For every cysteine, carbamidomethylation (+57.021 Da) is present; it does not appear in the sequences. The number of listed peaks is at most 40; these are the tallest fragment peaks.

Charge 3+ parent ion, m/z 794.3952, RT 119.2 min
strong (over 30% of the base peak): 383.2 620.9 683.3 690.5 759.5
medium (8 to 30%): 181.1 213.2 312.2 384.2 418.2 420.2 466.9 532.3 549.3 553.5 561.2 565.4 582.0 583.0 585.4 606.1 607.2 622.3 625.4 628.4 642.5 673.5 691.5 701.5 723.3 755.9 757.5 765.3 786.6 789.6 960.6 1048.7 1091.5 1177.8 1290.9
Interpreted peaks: 532.3 (y5); 585.4 (b5-17 or y6-18); 673.5 (b6); 690.5 (y7); 691.5 (y7+i); 786.6 (b7); 789.6 (y8); 960.6 (b9); 1048.7 (y10); 1091.5 (b10); 1177.8 (y11); 1290.9 (y12)
ID: KQSEEAISSMLECVVSALQSGK (0.90)
Modifications: only the fixed ones
Chemical formula: C98H169N27O37S2
Calculated mass: 2380.1614 Da
Share of listed intensity explained: 24%
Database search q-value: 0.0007
Taxon: Deinococcus radiodurans
Residues whose order the peaks leave open: K1-A6, C13-V14, S16-A17, L18-K22

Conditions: enzyme=trypsin. MS2 fragmentation method: HCD. MS2 resolution: low (0.5 m/z tolerance).